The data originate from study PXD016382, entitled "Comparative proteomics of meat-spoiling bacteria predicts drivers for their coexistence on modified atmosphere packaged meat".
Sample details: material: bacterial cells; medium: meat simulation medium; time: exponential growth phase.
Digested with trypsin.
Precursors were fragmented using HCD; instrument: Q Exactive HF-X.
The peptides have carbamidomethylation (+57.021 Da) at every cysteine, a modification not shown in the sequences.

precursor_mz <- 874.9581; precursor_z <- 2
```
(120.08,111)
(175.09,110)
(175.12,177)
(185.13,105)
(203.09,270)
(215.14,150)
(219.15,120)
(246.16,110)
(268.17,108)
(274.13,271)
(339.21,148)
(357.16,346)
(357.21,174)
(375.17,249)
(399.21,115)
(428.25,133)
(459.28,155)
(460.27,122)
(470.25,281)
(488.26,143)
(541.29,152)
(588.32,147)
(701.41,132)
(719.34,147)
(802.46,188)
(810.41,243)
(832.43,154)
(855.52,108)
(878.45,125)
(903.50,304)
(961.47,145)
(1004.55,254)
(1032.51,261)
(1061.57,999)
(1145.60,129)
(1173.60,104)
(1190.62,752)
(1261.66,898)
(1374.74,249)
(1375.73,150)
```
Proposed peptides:
  MAATLAEGTTTLENVAR (0.99)
PTMs: none; Precursor mass error: +13.8 ppm; Share of listed intensity explained: 74%; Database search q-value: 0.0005; From protein: UDP-N-acetylglucosamine 1-carboxyvinyltransferase (murA, A0A1D2JY01); Position in protein: 172-188; Protein's organism: Brochothrix thermosphacta; Measured neutral mass: 1747.902 Da
Peak identities: 1061.57 is y10+, 1261.66 is y12+, 1190.62 is y11+, 357.16 is b4-H2O+, 903.50 is y8+, 470.25 is b5-H2O+, 274.13 is b3+, 203.09 is b2+, 1004.55 is y9+, 1374.74 is y13+, 375.17 is b4+, 802.46 is y7+, 175.12 is y1+, 459.28 is y4+, 541.29 is b6-H2O+, 215.14 is internal TL, 588.32 is y5+, 488.26 is b5+, 701.41 is y6+, 460.27 is a5+, 175.09 is a2+, 246.16 is y2+, 185.13 is internal LA, 1173.60 is y11-NH3+